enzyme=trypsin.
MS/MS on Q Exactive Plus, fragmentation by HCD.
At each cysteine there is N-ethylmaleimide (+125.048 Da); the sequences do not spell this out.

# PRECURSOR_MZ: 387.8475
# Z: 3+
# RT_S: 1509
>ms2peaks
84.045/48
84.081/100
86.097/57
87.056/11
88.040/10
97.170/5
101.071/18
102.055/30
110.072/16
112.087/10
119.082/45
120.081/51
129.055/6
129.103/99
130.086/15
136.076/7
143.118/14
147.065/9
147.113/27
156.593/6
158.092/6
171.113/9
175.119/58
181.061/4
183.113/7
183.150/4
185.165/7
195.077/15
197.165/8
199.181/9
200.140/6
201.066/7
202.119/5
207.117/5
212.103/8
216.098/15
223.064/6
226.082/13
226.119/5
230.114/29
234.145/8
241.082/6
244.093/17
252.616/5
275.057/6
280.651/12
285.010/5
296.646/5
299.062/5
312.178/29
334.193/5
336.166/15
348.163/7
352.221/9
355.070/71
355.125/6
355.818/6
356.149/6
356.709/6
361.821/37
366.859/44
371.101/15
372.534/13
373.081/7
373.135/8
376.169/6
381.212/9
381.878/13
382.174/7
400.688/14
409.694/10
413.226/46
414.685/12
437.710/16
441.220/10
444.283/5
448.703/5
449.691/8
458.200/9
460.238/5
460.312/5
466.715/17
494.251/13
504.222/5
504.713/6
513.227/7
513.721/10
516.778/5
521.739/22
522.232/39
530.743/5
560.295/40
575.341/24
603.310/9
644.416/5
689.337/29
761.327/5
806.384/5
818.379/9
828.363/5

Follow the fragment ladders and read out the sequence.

The precursor m/z of 387.8475 at charge 3+ translates to a neutral mass of 1160.521 Da.

y ions read from the C-terminal end; the starting point is water plus a proton (19.018):
y1 175.119: +156.101 = R
y2 312.178: +137.059 = H
y3 413.226: +101.048 = T
y4 560.295: +147.069 = F
y5 689.337: +129.042 = E
y6 818.379: +129.042 = E
From: last y ion; to: whole peptide (MH+); difference: 343.15 = a gap that this step does not resolve

Result: [343.15 Da]EEFTHR, incomplete where a mass is shown.

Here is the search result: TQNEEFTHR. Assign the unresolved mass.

Gap 343.15 -> TQN (343.149)
Total: 1160.521 Da calculated, 1160.521 Da from the precursor.

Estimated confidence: 0.99
Annotated peaks:
y1+: 175.119
immonium F: 120.081
immonium E-H2O: 84.045
y3+: 413.226
y4+: 560.295
y8-NH3++: 522.232
immonium E: 102.055
b2+: 230.114
y2+: 312.178
y5+: 689.337
y8-H2O++: 521.739
immonium Q: 101.071
y7++: 466.715
immonium H: 110.072
y5-H2O++: 336.166
y6-H2O++: 400.688
y4++: 280.651
immonium N: 87.056
immonium R-NH3: 112.087
y6++: 409.694
y6+: 818.379
y7-NH3++: 458.200
internal-NEE: 373.135
b2-H2O+: 212.103
parent-NH3+++: 382.174
y2++: 156.593
internal-NEE-H2O: 355.125
y1-NH3+: 158.092
a2+: 202.119
y3++: 207.117
y8++: 530.743